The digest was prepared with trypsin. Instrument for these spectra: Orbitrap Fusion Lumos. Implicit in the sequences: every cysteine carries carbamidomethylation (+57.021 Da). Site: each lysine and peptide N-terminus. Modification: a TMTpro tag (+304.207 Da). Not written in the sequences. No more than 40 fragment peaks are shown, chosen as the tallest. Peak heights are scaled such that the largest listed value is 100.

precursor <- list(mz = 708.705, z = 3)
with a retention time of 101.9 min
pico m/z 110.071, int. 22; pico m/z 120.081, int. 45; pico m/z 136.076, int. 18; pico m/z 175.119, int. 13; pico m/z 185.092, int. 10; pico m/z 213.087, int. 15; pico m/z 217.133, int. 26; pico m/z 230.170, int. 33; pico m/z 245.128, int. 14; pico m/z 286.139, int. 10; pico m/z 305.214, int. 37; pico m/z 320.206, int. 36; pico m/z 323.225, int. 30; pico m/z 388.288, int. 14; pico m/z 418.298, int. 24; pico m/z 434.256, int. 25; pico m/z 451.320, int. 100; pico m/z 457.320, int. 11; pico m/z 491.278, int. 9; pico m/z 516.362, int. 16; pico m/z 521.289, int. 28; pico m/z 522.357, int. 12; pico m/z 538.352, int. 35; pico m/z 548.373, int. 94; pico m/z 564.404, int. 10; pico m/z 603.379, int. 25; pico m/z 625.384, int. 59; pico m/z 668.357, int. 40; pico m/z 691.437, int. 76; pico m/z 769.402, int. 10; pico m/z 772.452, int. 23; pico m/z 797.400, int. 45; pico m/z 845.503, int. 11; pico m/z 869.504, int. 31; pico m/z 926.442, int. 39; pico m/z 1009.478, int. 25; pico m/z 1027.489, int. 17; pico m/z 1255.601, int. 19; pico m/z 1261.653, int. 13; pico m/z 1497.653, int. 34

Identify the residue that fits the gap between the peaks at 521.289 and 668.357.
They sit 147.068 apart, and that matches phenylalanine (F) (residue mass 147.068).

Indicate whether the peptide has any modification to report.
The answer is no.

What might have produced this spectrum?
ESFEETLDPFSSK (prob. 99%)

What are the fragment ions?
451.320 = y_1, 625.384 = y_3, 797.400 = b_4, 120.081 = imm. F, 668.357 = b_3, 926.442 = b_5, 305.214 = cleaved tag, 538.352 = y_2, 869.504 = y_5, 521.289 = b_2, 217.133 = internal PF-CO, 434.256 = b_1, 1009.478 = b_6-H2O, 772.452 = y_4, 1255.601 = b_8, 1027.489 = b_6, 213.087 = internal DP, 245.128 = internal PF, 769.402 = a_4, 185.092 = internal DP-CO

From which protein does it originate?
Coagulation factor XIII A chain (F13a1, Q8BH61), residues 572 to 584.

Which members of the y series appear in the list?
y1, y2, y3, y4 and y5.

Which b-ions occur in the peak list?
b1, b2, b3, b4, b5, b6 and b8.